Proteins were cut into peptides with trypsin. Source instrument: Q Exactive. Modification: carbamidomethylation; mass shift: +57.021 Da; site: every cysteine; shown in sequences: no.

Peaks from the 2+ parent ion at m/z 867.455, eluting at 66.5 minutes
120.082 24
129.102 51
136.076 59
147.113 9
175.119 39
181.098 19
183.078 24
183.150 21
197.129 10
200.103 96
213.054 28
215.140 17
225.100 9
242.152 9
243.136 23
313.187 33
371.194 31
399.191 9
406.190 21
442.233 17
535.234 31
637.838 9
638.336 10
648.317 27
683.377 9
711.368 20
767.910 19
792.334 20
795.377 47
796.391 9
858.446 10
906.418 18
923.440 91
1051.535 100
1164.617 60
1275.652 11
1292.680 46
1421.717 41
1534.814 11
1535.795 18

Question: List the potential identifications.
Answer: AQLEQLKQFIEACR
Conf.: very high, 99%

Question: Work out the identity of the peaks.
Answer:
120.08,F immonium
175.12,y1
183.08,b2-NH3
200.10,b2
215.14,int. LE-CO
242.15,int. QL
243.14,int. LE
313.19,b3
371.19,int. QLE
406.19,y3
442.23,b4
535.23,y4
637.84,y10-H2O^2
638.34,y10-NH3^2
648.32,y5
683.38,b6
711.37,y11^2
767.91,y12^2
795.38,y6
858.45,p-H2O^2
906.42,y7-NH3
923.44,y7
1051.54,y8
1164.62,y9
1275.65,y10-NH3
1292.68,y10
1421.72,y11
1534.81,y12